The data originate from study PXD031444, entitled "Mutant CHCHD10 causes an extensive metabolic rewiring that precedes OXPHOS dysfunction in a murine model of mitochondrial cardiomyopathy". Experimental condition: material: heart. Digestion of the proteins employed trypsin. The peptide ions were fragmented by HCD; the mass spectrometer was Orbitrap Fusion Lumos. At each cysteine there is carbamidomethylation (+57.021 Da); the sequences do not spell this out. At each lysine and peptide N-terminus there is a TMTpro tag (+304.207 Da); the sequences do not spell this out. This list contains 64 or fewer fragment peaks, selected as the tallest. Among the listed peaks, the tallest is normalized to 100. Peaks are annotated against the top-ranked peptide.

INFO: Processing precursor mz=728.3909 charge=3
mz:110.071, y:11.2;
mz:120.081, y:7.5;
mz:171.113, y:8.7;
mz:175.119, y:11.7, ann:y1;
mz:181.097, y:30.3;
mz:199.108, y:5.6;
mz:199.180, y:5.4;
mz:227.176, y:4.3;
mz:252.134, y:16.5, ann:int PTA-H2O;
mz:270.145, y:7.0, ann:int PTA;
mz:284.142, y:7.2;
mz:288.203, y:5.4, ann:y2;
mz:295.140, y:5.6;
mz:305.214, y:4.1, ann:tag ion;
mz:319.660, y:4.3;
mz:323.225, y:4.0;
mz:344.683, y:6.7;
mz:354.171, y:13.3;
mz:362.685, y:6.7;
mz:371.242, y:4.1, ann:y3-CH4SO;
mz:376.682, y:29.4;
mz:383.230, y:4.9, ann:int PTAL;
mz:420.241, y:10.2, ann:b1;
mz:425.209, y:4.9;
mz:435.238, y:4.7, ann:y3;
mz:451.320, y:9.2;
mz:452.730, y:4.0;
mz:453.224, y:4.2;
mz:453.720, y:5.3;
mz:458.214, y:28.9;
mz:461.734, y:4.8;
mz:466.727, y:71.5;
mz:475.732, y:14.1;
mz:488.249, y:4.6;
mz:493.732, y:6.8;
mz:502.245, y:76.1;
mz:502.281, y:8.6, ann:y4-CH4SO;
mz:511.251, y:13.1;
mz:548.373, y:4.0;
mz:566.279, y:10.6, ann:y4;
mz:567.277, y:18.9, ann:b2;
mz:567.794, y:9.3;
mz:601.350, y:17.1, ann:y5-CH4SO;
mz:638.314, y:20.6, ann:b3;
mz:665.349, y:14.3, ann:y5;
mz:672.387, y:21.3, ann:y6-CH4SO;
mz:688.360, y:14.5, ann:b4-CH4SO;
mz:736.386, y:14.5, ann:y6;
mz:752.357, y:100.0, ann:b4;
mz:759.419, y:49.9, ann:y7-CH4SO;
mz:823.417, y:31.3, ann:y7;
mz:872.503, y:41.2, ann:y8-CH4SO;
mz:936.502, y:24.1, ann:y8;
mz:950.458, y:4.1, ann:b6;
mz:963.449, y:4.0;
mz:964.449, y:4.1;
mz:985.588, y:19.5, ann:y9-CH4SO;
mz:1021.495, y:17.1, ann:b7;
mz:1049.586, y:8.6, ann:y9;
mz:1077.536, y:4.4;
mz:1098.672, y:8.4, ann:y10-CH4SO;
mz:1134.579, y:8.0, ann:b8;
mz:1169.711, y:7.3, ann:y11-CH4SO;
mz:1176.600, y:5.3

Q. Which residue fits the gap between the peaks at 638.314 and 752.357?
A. That is a gap of 114.043, so it matches asparagine (N) (residue mass 114.043).

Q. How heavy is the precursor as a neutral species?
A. The neutral mass is 2182.151 Da, from (m/z − 1.00728) × 3.

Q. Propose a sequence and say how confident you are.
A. {"DM(ox)ANPTALLLSAVMM(ox)LR": "95%"}

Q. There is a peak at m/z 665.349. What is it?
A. The ion y5 gives the peak at m/z 665.349; it corresponds to the last 5 residues (VMMLR), charge 1+.

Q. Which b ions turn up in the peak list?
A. b1, b2, b3, b4, b6, b7 and b8.

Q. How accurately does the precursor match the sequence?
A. The calculated m/z equals 728.3901; accordingly, the error equals +1.1 ppm.

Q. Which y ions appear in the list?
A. y1, y2, y3, y4, y5, y6, y7, y8 and y9.